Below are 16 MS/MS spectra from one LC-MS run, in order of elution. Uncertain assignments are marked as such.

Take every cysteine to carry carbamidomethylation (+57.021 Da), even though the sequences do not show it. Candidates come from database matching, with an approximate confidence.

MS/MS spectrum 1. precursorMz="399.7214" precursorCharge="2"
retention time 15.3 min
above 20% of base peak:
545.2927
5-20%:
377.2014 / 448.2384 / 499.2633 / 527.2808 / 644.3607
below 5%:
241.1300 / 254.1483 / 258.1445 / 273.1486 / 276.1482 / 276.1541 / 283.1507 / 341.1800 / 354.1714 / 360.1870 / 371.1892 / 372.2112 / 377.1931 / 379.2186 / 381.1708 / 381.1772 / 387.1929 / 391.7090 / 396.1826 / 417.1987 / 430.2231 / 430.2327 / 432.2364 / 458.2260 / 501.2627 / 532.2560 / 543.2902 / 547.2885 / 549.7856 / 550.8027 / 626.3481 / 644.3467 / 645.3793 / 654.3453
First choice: GPVPATEK
ID confidence: high
Close rivals: none close
Mods: none
Peak annotations:
b3: 254.1483
y2-H2O: 258.1445
y5²⁺: 273.1486
y2: 276.1541
y3: 377.2014
y4-H2O: 430.2327
y4: 448.2384
y5-H2O: 527.2808
y5: 545.2927
y6-H2O: 626.3481
y6: 644.3607

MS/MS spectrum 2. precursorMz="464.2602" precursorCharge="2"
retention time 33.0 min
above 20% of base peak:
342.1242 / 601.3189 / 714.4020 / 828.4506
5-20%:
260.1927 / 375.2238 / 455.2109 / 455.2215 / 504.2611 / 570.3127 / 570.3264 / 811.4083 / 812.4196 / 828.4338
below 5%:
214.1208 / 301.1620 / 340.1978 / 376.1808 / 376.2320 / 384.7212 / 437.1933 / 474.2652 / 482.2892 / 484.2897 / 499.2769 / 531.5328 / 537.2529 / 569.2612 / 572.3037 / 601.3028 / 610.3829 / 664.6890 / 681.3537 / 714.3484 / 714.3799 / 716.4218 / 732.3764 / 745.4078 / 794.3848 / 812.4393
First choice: VNIPEDLK
ID confidence: high
Close rivals: none close
Mods: none
Peak annotations:
b2: 214.1208
y2: 260.1927
y5²⁺: 301.1620
y3: 375.2238
int IPED: 455.2109
y4: 504.2611
y5: 601.3189
y6: 714.4020
y7-NH3: 811.4083
y7: 828.4506

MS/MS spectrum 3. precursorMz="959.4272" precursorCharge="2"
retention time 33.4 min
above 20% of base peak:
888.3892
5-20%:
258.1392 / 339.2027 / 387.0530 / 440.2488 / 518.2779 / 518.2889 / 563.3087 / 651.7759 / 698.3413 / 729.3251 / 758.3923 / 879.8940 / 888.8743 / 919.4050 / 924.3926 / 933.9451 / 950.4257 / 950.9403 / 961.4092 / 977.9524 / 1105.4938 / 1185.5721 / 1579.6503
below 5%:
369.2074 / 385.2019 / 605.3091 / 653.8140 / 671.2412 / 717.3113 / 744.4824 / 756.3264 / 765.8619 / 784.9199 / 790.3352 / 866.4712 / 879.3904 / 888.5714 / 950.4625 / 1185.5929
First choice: AAPVTEEDDDEDIEIEK
ID confidence: fairly high
Close rivals: none close
Mods: none
Peak annotations:
b4: 339.2027
b5: 440.2488
y4: 518.2779
b7: 698.3413
y13²⁺: 790.3352
y15-H2O²⁺: 879.3904
y15-H2O²⁺ iso1: 879.8940
y15²⁺: 888.3892
precursor-H2O²⁺: 950.4257
y9: 1105.4938
y13: 1579.6503

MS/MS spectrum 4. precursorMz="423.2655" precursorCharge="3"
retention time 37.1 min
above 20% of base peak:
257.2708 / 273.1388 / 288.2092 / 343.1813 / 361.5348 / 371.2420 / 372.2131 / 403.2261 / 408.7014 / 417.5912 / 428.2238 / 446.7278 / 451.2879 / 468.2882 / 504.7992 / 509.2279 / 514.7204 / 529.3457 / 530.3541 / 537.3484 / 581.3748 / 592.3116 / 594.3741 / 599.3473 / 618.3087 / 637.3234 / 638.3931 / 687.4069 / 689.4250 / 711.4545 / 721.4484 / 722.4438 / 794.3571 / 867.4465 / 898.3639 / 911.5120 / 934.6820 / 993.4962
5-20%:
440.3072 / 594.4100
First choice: IRPTLGTQILR
ID confidence: fairly high
Close rivals: none close
Mods: none
Peak annotations:
precursor-NH3³⁺: 417.5912
b4: 468.2882
y4: 529.3457
b5: 581.3748
b6: 638.3931
y6: 687.4069

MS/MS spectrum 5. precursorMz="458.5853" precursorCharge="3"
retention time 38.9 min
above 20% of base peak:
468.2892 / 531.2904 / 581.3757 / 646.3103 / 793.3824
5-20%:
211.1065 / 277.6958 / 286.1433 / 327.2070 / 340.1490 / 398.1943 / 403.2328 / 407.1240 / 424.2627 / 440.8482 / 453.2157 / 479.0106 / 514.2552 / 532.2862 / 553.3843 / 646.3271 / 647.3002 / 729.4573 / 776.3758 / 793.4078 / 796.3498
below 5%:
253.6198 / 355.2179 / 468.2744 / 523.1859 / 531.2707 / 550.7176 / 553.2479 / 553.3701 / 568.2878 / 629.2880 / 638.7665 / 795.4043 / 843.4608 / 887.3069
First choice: RPTLIFDQVER
ID confidence: high
Close rivals: none close
Mods: none
Peak annotations:
y3: 403.2328
b4: 468.2892
y4-NH3: 514.2552
y4: 531.2904
a5: 553.3843
b5: 581.3757
y5-NH3: 629.2880
y5: 646.3103
y6: 793.3824
b7: 843.4608

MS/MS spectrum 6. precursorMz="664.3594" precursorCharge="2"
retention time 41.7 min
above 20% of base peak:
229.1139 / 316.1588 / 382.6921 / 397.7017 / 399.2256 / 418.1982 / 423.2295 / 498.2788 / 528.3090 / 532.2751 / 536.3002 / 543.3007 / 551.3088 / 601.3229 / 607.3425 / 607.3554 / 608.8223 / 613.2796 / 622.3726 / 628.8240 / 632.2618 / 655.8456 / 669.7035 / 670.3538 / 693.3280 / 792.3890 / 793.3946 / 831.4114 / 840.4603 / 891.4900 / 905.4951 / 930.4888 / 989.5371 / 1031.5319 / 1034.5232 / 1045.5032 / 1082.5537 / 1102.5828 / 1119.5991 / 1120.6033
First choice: HADLAGQVLEFK
ID confidence: high
Close rivals: none close
Mods: none
Peak annotations:
y3: 423.2295
y4: 536.3002
y10-H2O²⁺: 551.3088
precursor-NH3²⁺: 655.8456
b7: 693.3280
b8: 792.3890
y8: 891.4900
b9: 905.4951
b10: 1034.5232
y10-NH3: 1102.5828
y10: 1119.5991

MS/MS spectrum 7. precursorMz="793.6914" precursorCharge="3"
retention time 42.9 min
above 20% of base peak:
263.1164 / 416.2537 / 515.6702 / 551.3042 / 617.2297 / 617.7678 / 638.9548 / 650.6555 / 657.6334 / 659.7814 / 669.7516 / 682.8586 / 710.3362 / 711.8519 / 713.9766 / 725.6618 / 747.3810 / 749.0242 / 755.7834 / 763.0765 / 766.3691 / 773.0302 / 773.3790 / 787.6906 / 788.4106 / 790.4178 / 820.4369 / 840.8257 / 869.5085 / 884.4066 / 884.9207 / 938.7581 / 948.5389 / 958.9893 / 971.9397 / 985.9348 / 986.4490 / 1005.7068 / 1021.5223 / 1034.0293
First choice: FGGFGMGGCEPEHM(+15.99)GLSPVPATK
ID confidence: very low
Close rivals: FGGFGM(+15.99)GGCEPEHMGLSPVPATK, very low
Peak annotations (best match):
y4: 416.2537
y21³⁺: 725.6618
b14²⁺: 755.7834
precursor-H2O³⁺: 787.6906
b16²⁺: 840.8257
y9: 869.5085
y19²⁺: 985.9348

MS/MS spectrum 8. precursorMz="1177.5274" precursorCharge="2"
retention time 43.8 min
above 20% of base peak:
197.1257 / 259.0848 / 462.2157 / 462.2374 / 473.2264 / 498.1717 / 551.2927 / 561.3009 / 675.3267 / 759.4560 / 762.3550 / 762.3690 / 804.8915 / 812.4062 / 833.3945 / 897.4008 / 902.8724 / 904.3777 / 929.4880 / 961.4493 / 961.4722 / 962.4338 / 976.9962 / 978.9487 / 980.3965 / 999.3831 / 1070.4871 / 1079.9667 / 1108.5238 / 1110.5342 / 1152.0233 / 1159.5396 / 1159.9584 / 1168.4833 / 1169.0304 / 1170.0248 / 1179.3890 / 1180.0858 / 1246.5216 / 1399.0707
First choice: TLEEDEANNMVFQASNVEDAK
ID confidence: fairly high
Close rivals: none close
Mods: none
Peak annotations:
b2-H2O: 197.1257
y4: 462.2157
b4: 473.2264
y6: 675.3267
y7: 762.3690
y8: 833.3945
y9: 961.4493
b9-NH3: 999.3831
y10: 1108.5238
b11: 1246.5216

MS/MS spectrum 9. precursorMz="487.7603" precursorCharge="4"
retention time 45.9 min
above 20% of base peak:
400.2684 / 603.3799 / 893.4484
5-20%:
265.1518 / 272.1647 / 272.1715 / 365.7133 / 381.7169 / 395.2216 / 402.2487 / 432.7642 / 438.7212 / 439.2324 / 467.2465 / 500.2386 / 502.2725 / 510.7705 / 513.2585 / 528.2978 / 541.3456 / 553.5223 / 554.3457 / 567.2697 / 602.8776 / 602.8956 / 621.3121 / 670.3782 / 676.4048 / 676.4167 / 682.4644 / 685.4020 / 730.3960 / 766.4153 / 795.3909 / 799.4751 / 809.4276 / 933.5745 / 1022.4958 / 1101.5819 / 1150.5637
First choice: YFRPTEVEQLLGDPRK
ID confidence: fairly high
Close rivals: none close
Mods: none
Peak annotations:
y3: 400.2684
b7-NH3²⁺: 438.7212
b3: 467.2465
y9²⁺: 528.2978
b9-NH3²⁺: 567.2697
y6: 685.4020
b7: 893.4484
b8: 1022.4958
b9: 1150.5637

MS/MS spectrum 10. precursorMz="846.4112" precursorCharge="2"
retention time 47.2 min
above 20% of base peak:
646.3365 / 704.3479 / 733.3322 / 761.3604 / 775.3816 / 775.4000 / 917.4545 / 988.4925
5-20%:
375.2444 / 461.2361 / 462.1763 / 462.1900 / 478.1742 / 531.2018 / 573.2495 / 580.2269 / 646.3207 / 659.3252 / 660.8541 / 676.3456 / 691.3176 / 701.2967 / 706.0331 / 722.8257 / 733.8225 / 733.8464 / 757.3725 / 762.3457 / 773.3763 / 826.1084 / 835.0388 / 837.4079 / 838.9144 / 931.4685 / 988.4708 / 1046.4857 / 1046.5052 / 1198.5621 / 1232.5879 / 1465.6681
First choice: IISM(+15.99)GWAGVDPSVMGR
ID confidence: fairly high
Close rivals: none close
Mods: oxidation on M4
Peak annotations:
b4: 461.2361
int SM(+15.99)GW: 478.1742
y6: 646.3365
b6: 704.3479
y14²⁺: 733.3322
b7-H2O: 757.3725
y7: 761.3604
b7: 775.3816
precursor-H2O²⁺: 837.4079
y9: 917.4545
b9: 931.4685
y10: 988.4925
b10: 1046.5052
y14: 1465.6681

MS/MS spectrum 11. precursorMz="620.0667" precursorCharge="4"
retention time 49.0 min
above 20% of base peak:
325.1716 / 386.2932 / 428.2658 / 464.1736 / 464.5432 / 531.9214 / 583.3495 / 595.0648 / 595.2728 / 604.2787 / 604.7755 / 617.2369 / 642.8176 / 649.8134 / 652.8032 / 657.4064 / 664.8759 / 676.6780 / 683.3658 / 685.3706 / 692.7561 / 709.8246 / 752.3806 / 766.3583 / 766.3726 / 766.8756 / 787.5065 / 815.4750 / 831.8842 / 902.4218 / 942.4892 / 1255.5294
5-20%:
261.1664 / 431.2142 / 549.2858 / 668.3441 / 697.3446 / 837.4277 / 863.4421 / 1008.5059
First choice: RVYEFSSSHNPNIMASILFHK
ID confidence: fairly high
Close rivals: none close
Mods: none
Peak annotations:
b10-H2O²⁺: 595.2728
b10²⁺: 604.2787
b10²⁺ iso1: 604.7755
b11²⁺: 652.8032
y5: 657.4064
b12²⁺: 709.8246
b13²⁺: 766.3726
y7: 815.4750
b14²⁺: 831.8842

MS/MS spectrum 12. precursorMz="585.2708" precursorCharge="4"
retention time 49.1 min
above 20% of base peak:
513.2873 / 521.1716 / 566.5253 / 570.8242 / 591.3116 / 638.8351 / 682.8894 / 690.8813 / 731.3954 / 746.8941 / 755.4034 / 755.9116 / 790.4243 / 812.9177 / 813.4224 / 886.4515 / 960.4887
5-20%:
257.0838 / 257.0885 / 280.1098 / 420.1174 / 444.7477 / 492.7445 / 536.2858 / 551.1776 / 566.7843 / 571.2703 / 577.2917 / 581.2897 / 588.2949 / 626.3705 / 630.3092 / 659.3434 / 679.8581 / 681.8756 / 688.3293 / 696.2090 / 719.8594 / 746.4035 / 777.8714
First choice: GSDCFFDEEIIHVGICKPSK
ID confidence: fairly high
Close rivals: none close
Mods: only the fixed ones
Peak annotations:
b4: 420.1174
y8²⁺: 444.7477
y9²⁺: 513.2873
y15³⁺: 591.3116
y11²⁺: 626.3705
y12-H2O²⁺: 681.8756
y12²⁺: 690.8813
y13-H2O²⁺: 746.4035
y13-NH3²⁺: 746.8941
y13²⁺: 755.4034
y13²⁺ iso1: 755.9116
y14²⁺: 812.9177
y14²⁺ iso1: 813.4224
y15²⁺: 886.4515

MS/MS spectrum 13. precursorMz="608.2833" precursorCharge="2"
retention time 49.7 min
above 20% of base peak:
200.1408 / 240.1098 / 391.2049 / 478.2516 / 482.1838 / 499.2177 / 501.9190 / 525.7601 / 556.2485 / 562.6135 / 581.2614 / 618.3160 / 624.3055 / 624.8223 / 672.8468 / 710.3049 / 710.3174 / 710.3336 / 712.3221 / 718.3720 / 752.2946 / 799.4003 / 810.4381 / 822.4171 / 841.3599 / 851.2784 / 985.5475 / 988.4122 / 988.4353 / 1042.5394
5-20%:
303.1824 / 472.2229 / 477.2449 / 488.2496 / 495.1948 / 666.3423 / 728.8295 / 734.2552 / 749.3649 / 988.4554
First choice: NIFMYGEWR
ID confidence: fairly high
Close rivals: none close
Mods: none
Peak annotations:
a2: 200.1408
y3-H2O: 472.2229
y5: 710.3336
y6: 841.3599
y7: 988.4353

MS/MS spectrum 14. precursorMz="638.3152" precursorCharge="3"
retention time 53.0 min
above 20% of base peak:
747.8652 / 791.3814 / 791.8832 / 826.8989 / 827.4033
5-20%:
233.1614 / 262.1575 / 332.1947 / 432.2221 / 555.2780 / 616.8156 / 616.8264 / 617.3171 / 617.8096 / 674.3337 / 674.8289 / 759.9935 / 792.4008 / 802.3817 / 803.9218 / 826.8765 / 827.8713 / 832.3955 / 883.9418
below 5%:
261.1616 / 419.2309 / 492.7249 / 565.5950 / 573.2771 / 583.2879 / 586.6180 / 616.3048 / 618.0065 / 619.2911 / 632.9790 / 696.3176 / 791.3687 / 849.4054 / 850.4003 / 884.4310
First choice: FLASFDPDRIMVCSVR
ID confidence: fairly high
Close rivals: none close
Mods: only the fixed ones
Peak annotations:
a2: 233.1614
b2: 261.1616
b3: 332.1947
b4: 419.2309
b10-NH3²⁺: 573.2771
y10²⁺: 616.8156
y10²⁺ iso1: 617.3171
y11²⁺: 674.3337
y12²⁺: 747.8652
y13²⁺: 791.3814
y13²⁺ iso1: 791.8832
y14²⁺: 826.8989
y14²⁺ iso1: 827.4033

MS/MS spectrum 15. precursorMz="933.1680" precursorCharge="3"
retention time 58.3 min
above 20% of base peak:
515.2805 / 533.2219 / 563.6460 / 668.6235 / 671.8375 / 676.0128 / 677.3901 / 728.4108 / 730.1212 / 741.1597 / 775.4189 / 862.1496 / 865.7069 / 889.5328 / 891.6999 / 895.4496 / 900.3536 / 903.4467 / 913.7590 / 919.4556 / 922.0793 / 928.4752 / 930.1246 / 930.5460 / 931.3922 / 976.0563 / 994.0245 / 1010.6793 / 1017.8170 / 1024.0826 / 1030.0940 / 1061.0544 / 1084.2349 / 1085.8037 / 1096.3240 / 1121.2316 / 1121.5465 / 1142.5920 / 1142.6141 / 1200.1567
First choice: SEGKIEEIVEVEPPKIPMDFAQALK
ID confidence: low
Close rivals: none close
Peak annotations:
b5: 515.2805
b12²⁺: 671.8375
y6: 677.3901
y13²⁺: 728.4108
b19²⁺: 1061.0544

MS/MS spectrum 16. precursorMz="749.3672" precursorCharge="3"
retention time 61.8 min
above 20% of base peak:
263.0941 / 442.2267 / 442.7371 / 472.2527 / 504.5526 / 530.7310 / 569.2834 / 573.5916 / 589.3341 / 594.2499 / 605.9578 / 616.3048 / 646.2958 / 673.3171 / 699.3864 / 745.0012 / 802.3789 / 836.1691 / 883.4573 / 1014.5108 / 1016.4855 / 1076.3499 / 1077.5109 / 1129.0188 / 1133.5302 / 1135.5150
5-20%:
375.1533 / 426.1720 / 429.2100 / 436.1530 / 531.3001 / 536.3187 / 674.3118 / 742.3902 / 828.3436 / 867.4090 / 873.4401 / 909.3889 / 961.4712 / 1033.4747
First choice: HLITAYFDGDVMPIYDFTK
ID confidence: fairly high
Close rivals: none close
Mods: none
Peak annotations:
y7²⁺: 442.2267
b5: 536.3187
y5: 673.3171
b6: 699.3864
y7: 883.4573
b8: 961.4712
y8: 1014.5108
b10: 1133.5302

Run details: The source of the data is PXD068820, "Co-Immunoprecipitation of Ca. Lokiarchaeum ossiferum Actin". This sample is of Candidatus Lokiarchaeum ossiferum origin. The sample: material: formaldehyde-crosslinked cell lysate; treatment: IgG beads (control); extract: immunoprecipitation, on-bead digest. The digesting enzyme was trypsin. MS/MS acquired on timsTOF HT.